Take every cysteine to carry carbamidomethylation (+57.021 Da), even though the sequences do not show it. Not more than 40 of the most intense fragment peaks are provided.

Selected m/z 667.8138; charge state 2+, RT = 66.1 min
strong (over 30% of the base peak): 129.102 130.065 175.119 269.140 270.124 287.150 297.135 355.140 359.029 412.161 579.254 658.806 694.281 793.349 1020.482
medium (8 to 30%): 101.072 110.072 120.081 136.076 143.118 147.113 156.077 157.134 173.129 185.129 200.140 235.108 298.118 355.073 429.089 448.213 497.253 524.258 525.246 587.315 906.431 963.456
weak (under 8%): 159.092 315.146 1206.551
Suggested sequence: QWGGIVDMTGDR
Assignment confidence: very high, 99%
Close rivals: none in contention
Modifications: none
Molecular formula: C56H87N17O19S
Intensity explained: 62%
Backbone bonds with an ion: 9 of 11
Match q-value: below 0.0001
Measured neutral mass: 1333.613 Da
Residues the ladder does not order: T9-D11
Explained peaks: a1+ at 101.072; W immonium at 159.092; y1+ at 175.119; a2+ at 287.150; b2-H2O+ at 297.135; b2-NH3+ at 298.118; b2+ at 315.146; b3-NH3+ at 355.140; b4-NH3+ at 412.161; y4+ at 448.213; b5-H2O+ at 524.258; b5-NH3+ at 525.246; y5+ at 579.254; precursor-H2O++ at 658.806; y6+ at 694.281; y7+ at 793.349; y8+ at 906.431; y9+ at 963.456; y10+ at 1020.482; y11+ at 1206.551

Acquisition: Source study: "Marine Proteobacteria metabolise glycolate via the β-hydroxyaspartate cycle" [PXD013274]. Source organism: Paracoccus denitrificans PD1222. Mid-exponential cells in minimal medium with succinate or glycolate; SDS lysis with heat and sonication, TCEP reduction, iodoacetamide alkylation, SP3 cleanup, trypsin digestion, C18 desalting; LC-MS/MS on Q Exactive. Conditions of this sample: strain: PD1222; material: cells; time: mid-exponential phase; extract: SDS lysate, tryptic peptides (SP3). Proteolysis: trypsin. For these measurements the instrument was Q Exactive.